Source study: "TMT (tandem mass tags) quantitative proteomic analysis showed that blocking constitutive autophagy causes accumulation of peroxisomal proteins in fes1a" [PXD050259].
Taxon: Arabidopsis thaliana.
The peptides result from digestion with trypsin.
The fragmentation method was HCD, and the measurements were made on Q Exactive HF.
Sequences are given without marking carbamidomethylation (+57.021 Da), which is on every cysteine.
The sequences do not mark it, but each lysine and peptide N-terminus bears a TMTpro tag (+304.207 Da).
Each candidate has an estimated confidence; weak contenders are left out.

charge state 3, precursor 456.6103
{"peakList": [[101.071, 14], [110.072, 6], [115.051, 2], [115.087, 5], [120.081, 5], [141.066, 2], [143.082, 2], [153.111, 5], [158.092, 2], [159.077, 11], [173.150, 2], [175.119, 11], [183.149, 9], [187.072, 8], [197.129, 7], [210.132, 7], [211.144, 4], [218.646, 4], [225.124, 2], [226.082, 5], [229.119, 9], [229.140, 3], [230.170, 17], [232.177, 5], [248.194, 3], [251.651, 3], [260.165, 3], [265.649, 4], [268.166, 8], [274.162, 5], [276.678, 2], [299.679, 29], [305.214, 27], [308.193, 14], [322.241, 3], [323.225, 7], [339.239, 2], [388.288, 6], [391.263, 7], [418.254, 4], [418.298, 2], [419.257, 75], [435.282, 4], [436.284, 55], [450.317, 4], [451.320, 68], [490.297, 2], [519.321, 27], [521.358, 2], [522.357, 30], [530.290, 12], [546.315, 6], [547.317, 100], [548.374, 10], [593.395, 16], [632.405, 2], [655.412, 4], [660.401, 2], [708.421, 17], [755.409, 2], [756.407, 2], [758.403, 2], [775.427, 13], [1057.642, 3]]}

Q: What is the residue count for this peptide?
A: Length: 7 residues.

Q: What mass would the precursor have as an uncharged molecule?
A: (m/z − 1.00728) × 3 = 1366.809 Da.

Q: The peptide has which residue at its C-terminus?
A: K, lysine.

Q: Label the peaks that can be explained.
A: 451.320 (y1), 522.357 (y2), 593.395 (y3), 708.421 (y4), 419.257 (b1), 547.317 (b2), 660.401 (b3), 775.427 (b4), 530.290 (b2-NH3), 758.403 (b4-NH3), 391.263 (a1), 519.321 (a2), 632.405 (a3), 115.087 (AA-CO internal), 143.082 (AA internal), 159.077 (DA-CO internal), 187.072 (DA internal), 229.119 (ID internal), 101.071 (imm Q), 305.214 (cleaved tag)

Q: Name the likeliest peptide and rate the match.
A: NQIDAAK, probability 99%